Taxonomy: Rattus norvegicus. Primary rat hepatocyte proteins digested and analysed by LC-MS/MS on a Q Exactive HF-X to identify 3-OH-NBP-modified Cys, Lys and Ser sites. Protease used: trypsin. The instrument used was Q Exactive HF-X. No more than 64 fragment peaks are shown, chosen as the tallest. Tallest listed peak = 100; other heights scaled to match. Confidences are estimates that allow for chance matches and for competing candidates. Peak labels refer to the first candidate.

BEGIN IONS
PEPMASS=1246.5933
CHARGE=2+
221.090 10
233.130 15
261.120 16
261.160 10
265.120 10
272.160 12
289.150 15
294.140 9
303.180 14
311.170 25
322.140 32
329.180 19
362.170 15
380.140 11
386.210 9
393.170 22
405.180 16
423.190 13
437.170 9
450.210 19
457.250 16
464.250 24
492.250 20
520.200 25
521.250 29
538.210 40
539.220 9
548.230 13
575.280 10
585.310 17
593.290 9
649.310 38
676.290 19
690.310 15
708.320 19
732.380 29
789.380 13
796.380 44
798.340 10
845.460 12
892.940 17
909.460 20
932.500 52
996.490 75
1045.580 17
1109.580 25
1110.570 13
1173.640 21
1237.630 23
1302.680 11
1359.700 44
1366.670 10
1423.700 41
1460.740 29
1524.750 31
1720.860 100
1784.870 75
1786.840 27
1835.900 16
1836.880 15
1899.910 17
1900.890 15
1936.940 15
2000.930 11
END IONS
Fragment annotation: 303.18 -> y2 +QR, 450.21 -> y3 +M[Oxidation], 521.25 -> y4 +A, 649.31 -> y5 +Q, 796.38 -> y6 +F, 909.46 -> y7 +L, 996.49 -> y8 +S, 1109.58 -> y9 +I, 1237.63 -> y10 +Q, 1366.67 -> y11 +E, 1423.70 -> y12 +G, 1524.75 -> y13 +T, 1784.87 -> y15 +PY, 892.94 -> y15²⁺, 1899.91 -> y16 +D, 2000.93 -> y17 +T, 272.16 -> b3 +AVT, 329.18 -> b4 +G, 492.25 -> b5 +Y, 593.29 -> b6 +T, 708.32 -> b7 +D, 457.25 -> y4-CH4SO, 585.31 -> y5-CH4SO, 732.38 -> y6-CH4SO, 845.46 -> y7-CH4SO, 932.50 -> y8-CH4SO, 1045.58 -> y9-CH4SO, 1173.64 -> y10-CH4SO, 1302.68 -> y11-CH4SO, 1359.70 -> y12-CH4SO, 1460.74 -> y13-CH4SO, 1720.86 -> y15-CH4SO, 1835.90 -> y16-CH4SO, 1936.94 -> y17-CH4SO, 311.17 -> b4-H2O, 575.28 -> b6-H2O, 690.31 -> b7-H2O, 464.25 -> a5, 221.09 -> internal-GY, 261.16 -> internal-LF, 265.12 -> internal-YT, 322.14 -> internal-TGY, 362.17 -> internal-PYT, 423.19 -> internal-TGYT, 437.17 -> internal-GYTD, 676.29 -> internal-PYTGEQ
Putative peptide: AVTGYTDPYTGEQISLFQAM[Oxidation]QR
Posterior probability: 99%
Mass error: +1.2 ppm
Explained intensity: 80%
Bonds covered: 17 of 21
Source protein: Epiplakin 1 (Eppk1, A0A8I6AHY5)
Protein's organism: Rattus norvegicus
Neutral mass: 2491.172 Da